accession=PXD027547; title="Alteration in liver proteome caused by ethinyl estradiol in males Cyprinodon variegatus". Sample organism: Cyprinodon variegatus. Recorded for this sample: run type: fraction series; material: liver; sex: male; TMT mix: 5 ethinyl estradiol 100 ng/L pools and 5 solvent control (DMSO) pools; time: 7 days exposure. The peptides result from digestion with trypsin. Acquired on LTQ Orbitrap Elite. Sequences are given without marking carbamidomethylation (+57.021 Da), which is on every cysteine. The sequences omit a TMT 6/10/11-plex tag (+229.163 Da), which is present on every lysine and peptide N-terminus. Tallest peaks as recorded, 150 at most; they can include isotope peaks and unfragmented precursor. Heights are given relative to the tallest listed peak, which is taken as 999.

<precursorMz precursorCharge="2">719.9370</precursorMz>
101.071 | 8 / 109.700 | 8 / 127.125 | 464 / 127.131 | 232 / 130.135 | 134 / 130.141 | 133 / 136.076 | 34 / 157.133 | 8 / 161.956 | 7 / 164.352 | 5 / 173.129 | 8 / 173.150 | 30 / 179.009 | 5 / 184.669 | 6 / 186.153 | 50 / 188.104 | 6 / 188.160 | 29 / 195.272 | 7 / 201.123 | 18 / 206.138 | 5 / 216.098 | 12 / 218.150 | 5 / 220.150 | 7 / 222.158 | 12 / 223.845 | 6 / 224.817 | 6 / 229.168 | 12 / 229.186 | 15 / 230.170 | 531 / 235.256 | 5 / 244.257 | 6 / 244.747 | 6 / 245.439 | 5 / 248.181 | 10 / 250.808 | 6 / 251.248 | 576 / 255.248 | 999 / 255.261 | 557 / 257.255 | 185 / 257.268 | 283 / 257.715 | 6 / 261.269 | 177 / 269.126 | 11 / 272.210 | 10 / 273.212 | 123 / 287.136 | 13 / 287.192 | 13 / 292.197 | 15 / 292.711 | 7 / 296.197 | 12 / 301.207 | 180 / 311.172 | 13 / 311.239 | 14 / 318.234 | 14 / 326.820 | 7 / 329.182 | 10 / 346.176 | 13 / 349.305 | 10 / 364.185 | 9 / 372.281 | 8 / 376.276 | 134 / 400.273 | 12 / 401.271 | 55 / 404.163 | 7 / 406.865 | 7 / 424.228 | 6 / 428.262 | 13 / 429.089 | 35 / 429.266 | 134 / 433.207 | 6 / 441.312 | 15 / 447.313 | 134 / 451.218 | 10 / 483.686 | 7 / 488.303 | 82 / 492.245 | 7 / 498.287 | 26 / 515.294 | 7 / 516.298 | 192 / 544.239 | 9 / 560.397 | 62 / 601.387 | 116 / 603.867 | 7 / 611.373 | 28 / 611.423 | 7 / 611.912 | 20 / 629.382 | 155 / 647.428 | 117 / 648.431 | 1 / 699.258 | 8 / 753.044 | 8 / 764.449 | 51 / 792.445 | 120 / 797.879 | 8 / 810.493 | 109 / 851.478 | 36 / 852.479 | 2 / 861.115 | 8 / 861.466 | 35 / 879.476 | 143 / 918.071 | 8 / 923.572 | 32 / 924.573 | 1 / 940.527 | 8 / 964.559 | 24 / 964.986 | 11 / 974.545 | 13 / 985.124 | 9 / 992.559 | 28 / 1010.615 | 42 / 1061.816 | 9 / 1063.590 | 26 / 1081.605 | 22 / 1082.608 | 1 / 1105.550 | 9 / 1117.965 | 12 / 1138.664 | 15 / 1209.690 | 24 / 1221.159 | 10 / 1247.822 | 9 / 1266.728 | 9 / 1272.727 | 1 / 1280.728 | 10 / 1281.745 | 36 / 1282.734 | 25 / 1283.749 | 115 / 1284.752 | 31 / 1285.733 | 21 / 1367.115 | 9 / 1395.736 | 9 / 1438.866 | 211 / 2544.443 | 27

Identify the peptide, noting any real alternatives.
AQSLYSLAK (very strong)

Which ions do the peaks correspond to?
mz,ion
376.276,y1+
447.313,y2+
560.397,y3+
647.428,y4+
810.493,y5+
923.572,y6+
1010.615,y7+
1138.664,y8+
301.207,b1+
429.266,b2+
516.298,b3+
629.382,b4+
792.445,b5+
879.476,b6+
992.559,b7+
1063.590,b8+
498.287,b3-H2O+
611.373,b4-H2O+
861.466,b6-H2O+
974.545,b7-H2O+
273.212,a1+
401.271,a2+
488.303,a3+
601.387,a4+
764.449,a5+
851.478,a6+
1438.866,prec+
311.172,internal QSL-H2O
329.182,internal QSL
346.176,internal SLY-H2O
364.185,internal SLY
451.218,internal SLYS
492.245,internal QSLY
101.071,imm(Q)
136.076,imm(Y)
230.170,whole tag
127.125,reporter ion
127.131,reporter ion
130.135,reporter ion
130.141,reporter ion
648.431,y4+ 13C
852.479,a6+ 13C
924.573,y6+ 13C

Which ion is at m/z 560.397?
Peak at m/z 560.397, assigned y3+: the last 3 residues (LAK), charge 1+.

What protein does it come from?
Aldehyde dehydrogenase 16 family, member A1 (A0A3Q2FW60), residues 567 to 575.

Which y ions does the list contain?
y1, y2, y3, y4, y5, y6, y7 and y8.